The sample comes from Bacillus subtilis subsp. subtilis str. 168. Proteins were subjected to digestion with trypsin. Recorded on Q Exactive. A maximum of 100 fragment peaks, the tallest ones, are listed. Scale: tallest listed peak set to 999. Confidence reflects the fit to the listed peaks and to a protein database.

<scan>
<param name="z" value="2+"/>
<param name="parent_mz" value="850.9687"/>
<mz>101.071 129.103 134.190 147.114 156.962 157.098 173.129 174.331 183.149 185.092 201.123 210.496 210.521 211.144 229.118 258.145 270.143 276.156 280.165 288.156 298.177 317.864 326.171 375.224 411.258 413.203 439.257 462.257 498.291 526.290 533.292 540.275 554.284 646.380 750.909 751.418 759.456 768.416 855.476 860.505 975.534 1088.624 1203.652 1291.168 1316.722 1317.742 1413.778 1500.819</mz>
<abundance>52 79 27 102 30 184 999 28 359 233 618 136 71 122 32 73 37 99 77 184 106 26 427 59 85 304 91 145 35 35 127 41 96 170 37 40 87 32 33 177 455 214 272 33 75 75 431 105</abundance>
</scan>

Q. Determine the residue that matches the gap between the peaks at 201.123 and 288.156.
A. Measured gap 87.033 versus residue mass 87.032: a match to serine (S).

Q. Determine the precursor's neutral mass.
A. Neutral mass: 1699.923 Da; formula: (m/z − 1.00728) × 2.

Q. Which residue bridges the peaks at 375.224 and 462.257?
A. The difference is 87.033, which corresponds to serine (S), residue mass 87.032.

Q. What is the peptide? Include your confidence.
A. TVSPLDIDTIIASVEK [very strong]

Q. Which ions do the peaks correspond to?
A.
129.103	y1-H2O
147.114	y1
157.098	int. SP-CO
173.129	a2
183.149	int. PL-CO
185.092	int. SP
201.123	b2
211.144	int. PL
229.118	int. LD
258.145	y2-H2O
270.143	b3-H2O
276.156	y2
280.165	int. SPL-H2O
288.156	b3
298.177	int. SPL
326.171	int. PLD
375.224	y3
413.203	int. SPLD
439.257	int. PLDI
462.257	y4
498.291	b5
533.292	y5
554.284	int. PLDID
646.380	y6
750.909	y14^2+
751.418	y14^2+ iso1
759.456	y7
860.505	y8
975.534	y9
1088.624	y10
1203.652	y11
1316.722	y12
1413.778	y13
1500.819	y14

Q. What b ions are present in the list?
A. b2, b3 and b5.

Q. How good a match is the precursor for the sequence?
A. The m/z should be 850.9695 in theory, so the error is -0.9 ppm.

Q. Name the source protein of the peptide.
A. Pyruvate dehydrogenase E1 component subunit beta (pdhB, P21882), residues 238 to 253.